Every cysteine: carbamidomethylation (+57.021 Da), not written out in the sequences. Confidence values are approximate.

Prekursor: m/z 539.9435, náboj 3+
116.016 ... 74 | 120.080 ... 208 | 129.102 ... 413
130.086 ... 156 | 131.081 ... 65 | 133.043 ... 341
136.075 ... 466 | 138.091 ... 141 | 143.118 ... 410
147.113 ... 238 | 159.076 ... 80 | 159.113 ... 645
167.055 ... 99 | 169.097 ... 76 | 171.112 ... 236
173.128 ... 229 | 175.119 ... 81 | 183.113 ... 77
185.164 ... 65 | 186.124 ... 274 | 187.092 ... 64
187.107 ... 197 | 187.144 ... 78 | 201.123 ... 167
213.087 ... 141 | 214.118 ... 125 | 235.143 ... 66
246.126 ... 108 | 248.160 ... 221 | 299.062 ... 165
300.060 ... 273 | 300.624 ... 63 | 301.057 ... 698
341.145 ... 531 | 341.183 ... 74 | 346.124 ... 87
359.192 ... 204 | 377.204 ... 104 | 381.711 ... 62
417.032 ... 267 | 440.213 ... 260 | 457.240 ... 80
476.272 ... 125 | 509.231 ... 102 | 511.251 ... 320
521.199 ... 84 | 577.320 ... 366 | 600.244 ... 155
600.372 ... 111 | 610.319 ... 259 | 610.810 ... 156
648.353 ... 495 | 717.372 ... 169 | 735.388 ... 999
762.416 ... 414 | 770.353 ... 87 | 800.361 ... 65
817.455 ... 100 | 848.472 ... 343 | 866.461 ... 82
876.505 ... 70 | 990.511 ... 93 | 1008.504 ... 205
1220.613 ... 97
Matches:
- VAPDQVCISATVETK - almost certain
Calculated monoisotopic mass: 1616.8080 Da; Explained intensity: 50%; Backbone bonds with an ion: 11 of 14; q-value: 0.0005; Precursor neutral mass: 1616.809 Da; Order taken from the database: V1-A2, P3-Q5
Marked peaks:
- y1-18, 129.102
- y1-17, 130.086
- imm. C(cam), 133.043
- a2, 143.118
- y1, 147.113
- b2, 171.112
- y2, 248.160
- internal-PDQ, 341.145
- y3-18, 359.192
- y3, 377.204
- internal-PDQV, 440.213
- y4, 476.272
- b5, 511.251
- y5, 577.320
- internal-PDQVC, 600.244
- b6, 610.319
- y6, 648.353
- y7-18, 717.372
- y7, 735.388
- b7, 770.353
- y8, 848.472
- y9, 1008.504

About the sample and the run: The sample under study is from Flavobacterium johnsoniae. The sample: strain: CJ1827 (streptomycin-resistant derivative of ATCC 17061); material: cell lysate; medium: Casitone Yeast Extract (CYE); extract: anti-GFP co-immunoprecipitation after DSSO cross-linking. The digest was prepared with trypsin. What were the spectra measured on? Q Exactive Plus. Note that fragments of known charge are reported as if singly charged.